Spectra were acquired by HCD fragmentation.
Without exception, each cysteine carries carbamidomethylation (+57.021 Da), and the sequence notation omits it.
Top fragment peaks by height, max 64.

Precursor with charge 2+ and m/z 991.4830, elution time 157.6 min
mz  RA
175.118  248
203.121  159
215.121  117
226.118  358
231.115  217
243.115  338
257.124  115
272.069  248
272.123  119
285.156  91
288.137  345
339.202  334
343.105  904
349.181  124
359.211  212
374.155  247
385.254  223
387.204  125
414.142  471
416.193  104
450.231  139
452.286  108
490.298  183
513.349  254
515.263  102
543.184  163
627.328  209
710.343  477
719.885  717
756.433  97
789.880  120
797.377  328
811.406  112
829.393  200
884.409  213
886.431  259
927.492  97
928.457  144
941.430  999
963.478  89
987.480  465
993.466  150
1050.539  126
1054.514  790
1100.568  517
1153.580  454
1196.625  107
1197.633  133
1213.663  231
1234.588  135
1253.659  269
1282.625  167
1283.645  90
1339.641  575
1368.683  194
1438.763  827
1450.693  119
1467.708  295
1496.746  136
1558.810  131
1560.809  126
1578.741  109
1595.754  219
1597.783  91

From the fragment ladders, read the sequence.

The precursor's neutral mass is 1980.951 Da, given m/z 991.4830 and charge 2+.

y ladder, starting at 19.018 for water plus a proton, read from the C-terminus:
y1 175.118: +156.100 = R
y3 349.181: +174.063 = a gap consistent with S + S
y4 450.231: +101.050 = T
y6 710.343: +260.112 = perhaps L/I + M(+15.99), or P + Y (order unknown)
y7 797.377: +87.034 = S
y8 884.409: +87.032 = S
y9 941.430: +57.021 = G
y10 1054.514: +113.084 = L/I
y11 1153.580: +99.066 = V
y12 1282.625: +129.045 = E
y13 1339.641: +57.016 = G
y14 1467.708: +128.067 = Q
y15 1595.754: +128.046 = Q
The gap from the last y ion to the whole peptide (MH+) is 386.20, which corresponds to an unassigned stretch

With a proton (1.007) as the starting point, the b ladder from the N-terminus reads:
b2 231.115: +230.108 = perhaps E + T, or M + V (order unknown)
b3 288.137: +57.022 = G
b4 387.204: +99.067 = V
b5 515.263: +128.059 = Q
b ion 829.393: +314.130 = perhaps Q + W (order unknown)
b ion 928.457: +99.064 = V

Result: {230.108}GVQQGEVLGSS{260.112}T{174.063}R, incomplete where a mass is shown. L = Leu or Ile.

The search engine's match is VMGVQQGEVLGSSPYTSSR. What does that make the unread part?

VM accounts for the 230.108 gap (calc. 230.109).
PY accounts for the 260.112 gap (calc. 260.116).
SS accounts for the 174.063 gap (calc. 174.064).
Peptide mass: 1980.957 Da (calculated).

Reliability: firm, 99%
Assigned peaks: 941.430 [y9], 1054.514 [y10], 1339.641 [y13], 710.343 [y6], 1153.580 [y11], 288.137 [b3], 797.377 [y7], 1467.708 [y14], 175.118 [y1], 1595.754 [y15], 231.115 [b2], 884.409 [y8], 359.211 [a4], 829.393 [b8], 1282.625 [y12], 203.121 [a2], 928.457 [b9], 450.231 [y4], 387.204 [b4], 349.181 [y3], 789.880 [y15-NH3^2+], 272.123 [int SSP], 257.124 [int QQ], 1578.741 [y15-NH3], 416.193 [int MGVQ], 515.263 [b5], 285.156 [int GVQ]